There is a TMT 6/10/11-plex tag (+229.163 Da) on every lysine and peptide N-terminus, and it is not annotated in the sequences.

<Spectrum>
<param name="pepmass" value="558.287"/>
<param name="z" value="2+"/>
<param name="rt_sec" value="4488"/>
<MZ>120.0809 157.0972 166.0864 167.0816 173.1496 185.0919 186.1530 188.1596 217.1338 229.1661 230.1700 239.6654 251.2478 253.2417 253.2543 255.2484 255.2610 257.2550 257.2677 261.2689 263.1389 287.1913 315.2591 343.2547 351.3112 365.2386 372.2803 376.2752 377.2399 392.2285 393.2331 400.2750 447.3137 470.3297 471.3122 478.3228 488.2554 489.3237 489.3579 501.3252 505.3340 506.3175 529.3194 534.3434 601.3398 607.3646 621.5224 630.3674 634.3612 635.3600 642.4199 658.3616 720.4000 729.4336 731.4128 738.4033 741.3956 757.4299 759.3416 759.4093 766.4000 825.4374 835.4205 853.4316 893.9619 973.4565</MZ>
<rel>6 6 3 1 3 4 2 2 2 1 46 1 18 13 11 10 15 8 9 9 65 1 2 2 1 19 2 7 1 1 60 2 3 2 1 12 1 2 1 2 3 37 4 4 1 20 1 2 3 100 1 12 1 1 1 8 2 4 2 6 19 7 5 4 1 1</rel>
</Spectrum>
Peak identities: 120.08 Imm-F, 157.10 internal SP-CO, 166.09 y1+, 167.08 internal SP-H2O, 185.09 internal SP, 230.17 cleaved tag, 263.14 y2+, 365.24 a1+, 393.23 b1+, 478.32 a2+, 506.32 b2+, 607.36 a3+, 635.36 b3+, 738.40 a4+, 766.40 b4+, 825.44 a5+, 835.42 b5-H2O+, 853.43 b5+
Proposed peptide: YIEMSPF
How sure: fairly high
Modifications: only the fixed ones
Elemental formula: C50[13C]4H79N8[15N]O14S
Theoretical neutral mass: 1114.5572 Da
Backbone bonds with an ion: 6 of 6
Taxon: Pisum sativum
Termini: one end was not made by the enzyme
Stretches of unproven order: none

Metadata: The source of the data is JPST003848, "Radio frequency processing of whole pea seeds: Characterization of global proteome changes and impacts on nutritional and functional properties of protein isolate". Origin (species): Lathyrus oleraceus subsp. oleraceus. Enzyme used for proteolysis: trypsin. Tandem mass spectra were obtained on Q Exactive.